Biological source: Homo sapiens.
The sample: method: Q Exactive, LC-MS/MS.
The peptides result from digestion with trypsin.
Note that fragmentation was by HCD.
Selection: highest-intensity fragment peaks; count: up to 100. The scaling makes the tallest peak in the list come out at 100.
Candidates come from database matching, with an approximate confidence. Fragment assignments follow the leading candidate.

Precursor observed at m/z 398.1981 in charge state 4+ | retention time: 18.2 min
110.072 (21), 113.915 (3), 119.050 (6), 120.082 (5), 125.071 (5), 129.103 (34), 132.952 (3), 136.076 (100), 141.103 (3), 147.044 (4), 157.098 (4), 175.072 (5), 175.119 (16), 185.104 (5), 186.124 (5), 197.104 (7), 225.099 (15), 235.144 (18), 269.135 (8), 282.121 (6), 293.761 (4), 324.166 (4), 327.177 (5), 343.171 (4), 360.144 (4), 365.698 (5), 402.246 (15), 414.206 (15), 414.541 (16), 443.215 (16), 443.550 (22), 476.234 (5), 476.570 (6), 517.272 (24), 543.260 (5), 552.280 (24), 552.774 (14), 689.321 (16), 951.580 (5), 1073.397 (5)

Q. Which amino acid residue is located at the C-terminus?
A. R (arginine).

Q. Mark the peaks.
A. 175.12 y1; 402.25 y3; 517.27 y4; 689.32 y6; 552.28 y11^2; 414.21 y12^3; 443.22 y13^3; 476.23 y14^3; 235.14 a2; 186.12 int. GK; 197.10 int. SH-28; 225.10 int. SH; 282.12 int. SHG; 324.17 int. VSH; 110.07 imm. H; 136.08 imm. Y; 414.54 y12^3 isotope; 443.55 y13^3 isotope; 476.57 y14^3 isotope

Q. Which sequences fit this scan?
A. YVSHGATGKGN[Deamidated]DQVR
Match probability: 0.99

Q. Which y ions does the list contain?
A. y1, y3, y4, y6, y11, y12, y13 and y14.